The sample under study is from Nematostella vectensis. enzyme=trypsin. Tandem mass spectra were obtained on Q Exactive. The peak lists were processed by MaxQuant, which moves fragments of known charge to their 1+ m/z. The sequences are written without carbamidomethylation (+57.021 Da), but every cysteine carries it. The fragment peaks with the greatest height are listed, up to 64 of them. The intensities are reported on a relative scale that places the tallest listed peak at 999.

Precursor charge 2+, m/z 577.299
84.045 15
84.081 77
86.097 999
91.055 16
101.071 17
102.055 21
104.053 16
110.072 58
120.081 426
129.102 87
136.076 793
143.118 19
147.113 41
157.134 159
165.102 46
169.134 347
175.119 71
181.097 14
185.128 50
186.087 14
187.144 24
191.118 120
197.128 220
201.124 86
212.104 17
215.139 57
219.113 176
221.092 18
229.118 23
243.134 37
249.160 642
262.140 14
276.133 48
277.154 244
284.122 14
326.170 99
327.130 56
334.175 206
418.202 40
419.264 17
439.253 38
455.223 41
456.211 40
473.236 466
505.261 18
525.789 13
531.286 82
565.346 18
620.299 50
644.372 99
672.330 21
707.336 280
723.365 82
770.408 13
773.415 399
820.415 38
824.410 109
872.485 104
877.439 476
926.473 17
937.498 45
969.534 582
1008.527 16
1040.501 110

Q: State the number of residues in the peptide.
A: Number of residues: 10.

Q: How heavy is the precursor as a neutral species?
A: It is 1152.583 Da, since (m/z − 1.00728) × 2 gives that value.

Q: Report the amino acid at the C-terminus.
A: K, lysine.

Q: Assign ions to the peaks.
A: 86.097 [imm. L/I], 136.076 [imm. Y], 249.160 [a2], 877.439 [y8], 473.236 [y4], 120.081 [imm. F], 707.336 [y6], 277.154 [b2], 334.175 [b3], 1040.501 [y9], 129.102 [y1-H2O], 201.124 [int. IS], 84.081 [imm. K-NH3], 327.130 [int. PND], 620.299 [y5], 147.113 [y1], 455.223 [y4-H2O], 456.211 [y4-NH3], 820.415 [y7], 221.092 [int. YG], 212.104 [int. PN], 262.140 [y2]

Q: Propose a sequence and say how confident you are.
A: IYGISFPNDK - high, 99%

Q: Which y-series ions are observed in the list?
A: y1, y2, y4, y5, y6, y7, y8 and y9.